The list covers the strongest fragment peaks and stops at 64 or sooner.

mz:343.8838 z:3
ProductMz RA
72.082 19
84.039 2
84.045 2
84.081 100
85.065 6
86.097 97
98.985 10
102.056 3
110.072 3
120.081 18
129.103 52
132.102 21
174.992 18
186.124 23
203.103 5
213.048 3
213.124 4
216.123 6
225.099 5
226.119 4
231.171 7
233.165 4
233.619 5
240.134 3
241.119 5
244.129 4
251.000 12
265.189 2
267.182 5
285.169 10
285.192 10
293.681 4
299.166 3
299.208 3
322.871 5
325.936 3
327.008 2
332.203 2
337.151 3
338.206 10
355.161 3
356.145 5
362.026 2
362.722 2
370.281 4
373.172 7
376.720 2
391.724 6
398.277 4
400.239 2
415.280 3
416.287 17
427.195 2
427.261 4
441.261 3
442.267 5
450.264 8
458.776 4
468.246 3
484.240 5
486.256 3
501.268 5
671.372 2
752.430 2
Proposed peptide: KEDKIGKVL
Probability correct: 0.99
Other possibilities: nothing close
Modified residues: none
Elemental formula: C46H84N12O14
Theoretical neutral mass: 1028.6230 Da
Precursor mass error: +6.4 ppm
Intensity explained: 58%
Protein: Coiled-coil domain-containing protein 77 (CCDC77, Q9BR77)
Position in protein: 324-332
Measured neutral mass: 1028.630 Da
Order not shown by the fragments: K1-D3
Annotated peaks: 132.102 = y1; 231.171 = y2; 416.287 = y4; 265.189 = y5 2+; 373.172 = b3; 501.268 = b4; 671.372 = b6; 400.239 = b7 2+; 398.277 = y4-H2O; 442.267 = y8-H2O 2+; 240.134 = b2-H2O; 241.119 = b2-NH3; 355.161 = b3-H2O; 356.145 = b3-NH3; 484.240 = b4-NH3; 299.166 = b5-NH3 2+; 391.724 = b7-NH3 2+; 441.261 = b8-NH3 2+; 338.206 = precursor-NH3 3+; 285.192 = int(GKV); 299.208 = int(KIG); 486.256 = int(EDKI); 72.082 = imm(V); 84.045 = imm(E-H2O); 84.081 = imm(K-NH3); 86.097 = imm(L/I); 102.056 = imm(E)

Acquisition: The biological material was derived from Homo sapiens. The sample: strain: HAP1; material: cultured cells; extract: HLA class I immunopeptides (W6/32 immunoprecipitation). Which protease was used? None; the peptides were measured undigested. MS2 spectra: HCD, acquired on Q Exactive HF.